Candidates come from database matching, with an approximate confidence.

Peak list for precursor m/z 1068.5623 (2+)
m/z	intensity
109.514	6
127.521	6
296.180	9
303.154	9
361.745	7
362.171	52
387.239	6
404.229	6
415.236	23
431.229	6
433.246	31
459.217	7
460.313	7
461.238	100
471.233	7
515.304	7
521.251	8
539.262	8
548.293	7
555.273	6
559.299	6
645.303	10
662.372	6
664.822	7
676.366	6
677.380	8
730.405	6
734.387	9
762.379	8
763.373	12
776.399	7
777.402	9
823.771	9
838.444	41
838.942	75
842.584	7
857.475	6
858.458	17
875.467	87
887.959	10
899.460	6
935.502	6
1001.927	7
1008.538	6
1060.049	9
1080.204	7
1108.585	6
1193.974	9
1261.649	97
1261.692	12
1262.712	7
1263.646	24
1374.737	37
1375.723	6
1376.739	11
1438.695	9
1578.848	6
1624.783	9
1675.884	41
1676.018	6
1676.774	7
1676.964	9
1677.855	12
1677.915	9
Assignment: FVDVPGFLPGTAQEYGGIIR (90%)
Modified residues: none
Formula: C100H150N24O28
Error: +2.3 ppm
Protein: Propionyl-CoA carboxylase beta chain, mitochondrial (PCCB, P05166)
Position in protein: 391-410
Species: Homo sapiens
Neutral mass: 2135.110 Da
Cleavage: one end was not made by the enzyme
Residues whose order the peaks leave open: F1-D3, G6-F7, P9-A12, Q13-R20
Peak assignments:
109.514	6	unknown
127.521	6	unknown
296.180	9	unknown
303.154	9	unknown
361.745	7	unknown
362.171	52	b3
387.239	6	unknown
404.229	6	unknown
415.236	23	PGFL internal
431.229	6	unknown
433.246	31	a4
459.217	7	unknown
460.313	7	unknown
461.238	100	b4
471.233	7	unknown
515.304	7	unknown
521.251	8	unknown
539.262	8	unknown
548.293	7	unknown
555.273	6	unknown
559.299	6	unknown
645.303	10	unknown
662.372	6	unknown
664.822	7	unknown
676.366	6	unknown
677.380	8	unknown
730.405	6	unknown
734.387	9	a7
762.379	8	b7
763.373	12	unknown
776.399	7	unknown
777.402	9	unknown
823.771	9	unknown
838.444	41	y16 2+
838.942	75	y16 2+ 13C
842.584	7	unknown
857.475	6	unknown
858.458	17	unknown
875.467	87	b8
887.959	10	unknown
899.460	6	unknown
935.502	6	y8
1001.927	7	unknown
1008.538	6	unknown
1060.049	9	prec-NH3 2+
1080.204	7	unknown
1108.585	6	unknown
1193.974	9	unknown
1261.649	97	y12
1261.692	12	unknown
1262.712	7	unknown
1263.646	24	unknown
1374.737	37	y13
1375.723	6	unknown
1376.739	11	unknown
1438.695	9	unknown
1578.848	6	y15
1624.783	9	unknown
1675.884	41	y16
1676.018	6	unknown
1676.774	7	unknown
1676.964	9	unknown
1677.855	12	unknown
1677.915	9	unknown

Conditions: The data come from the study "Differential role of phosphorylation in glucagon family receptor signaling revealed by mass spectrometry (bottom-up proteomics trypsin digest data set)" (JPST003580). The sample is from Homo sapiens. The study asks which C-terminal tail residues of glucagon-family class B1 GPCRs (GCGR, GIPR, GLP-1R) become phosphorylated after agonist stimulation. In this bottom-up dataset, HEK293-derived cells transiently expressing FLAG-tagged GCGR or GIPR were stimulated for 10 min with 1 µM native peptide agonist or DMSO vehicle. In a further GCGR experiment, cells were treated with a biotinylated agonist or antagonist and the receptor was enriched on streptavidin. Receptors were immunoprecipitated or enriched and digested with trypsin for phosphopeptide quantification. Recorded for this sample: strain: FreeStyle 293-F; material: cells; treatment: vehicle (DMSO); time: 10 min. The enzyme used for digestion was trypsin.